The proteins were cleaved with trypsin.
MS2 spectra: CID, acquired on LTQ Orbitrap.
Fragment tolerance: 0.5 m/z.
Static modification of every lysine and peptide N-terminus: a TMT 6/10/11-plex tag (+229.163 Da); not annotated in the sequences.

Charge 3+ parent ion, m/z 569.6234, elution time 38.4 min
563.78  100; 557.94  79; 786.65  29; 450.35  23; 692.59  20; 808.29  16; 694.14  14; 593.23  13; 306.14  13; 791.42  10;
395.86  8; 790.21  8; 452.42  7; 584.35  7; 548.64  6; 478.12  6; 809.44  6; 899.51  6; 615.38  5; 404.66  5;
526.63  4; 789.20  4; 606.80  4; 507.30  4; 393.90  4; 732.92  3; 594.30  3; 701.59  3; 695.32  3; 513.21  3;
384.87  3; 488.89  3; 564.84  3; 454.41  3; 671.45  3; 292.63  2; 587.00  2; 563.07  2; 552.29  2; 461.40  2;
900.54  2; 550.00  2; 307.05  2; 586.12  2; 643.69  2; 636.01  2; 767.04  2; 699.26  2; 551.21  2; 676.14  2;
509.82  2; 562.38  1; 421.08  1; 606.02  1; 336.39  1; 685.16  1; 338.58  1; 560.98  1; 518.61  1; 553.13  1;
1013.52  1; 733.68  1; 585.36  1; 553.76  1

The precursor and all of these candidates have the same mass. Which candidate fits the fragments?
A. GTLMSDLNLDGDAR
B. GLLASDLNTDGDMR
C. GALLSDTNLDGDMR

Answer: B
The number of matched b and y ions is 0 for A, 16 for B and 10 for C.

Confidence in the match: 99%
Peaks accounted for: y(2) = 306.14 | y(7)^2+ = 404.66 | b(7)^2+ = 450.35 | y(8)^2+ = 461.40 | y(4) = 478.12 | b(8)^2+ = 507.30 | b(9)^2+ = 557.94 | precursor-18^3+ = 563.78 | b(4) = 584.35 | b(4) iso1 = 585.36 | y(5) = 593.23 | y(5) iso1 = 594.30 | b(10)^2+ = 615.38 | b(5) = 671.45 | b(12)-18^2+ = 692.59 | y(6) = 694.14 | y(6) iso1 = 695.32 | y(7) = 808.29 | y(7) iso1 = 809.44 | b(7) = 899.51 | b(7) iso1 = 900.54 | b(8) = 1013.52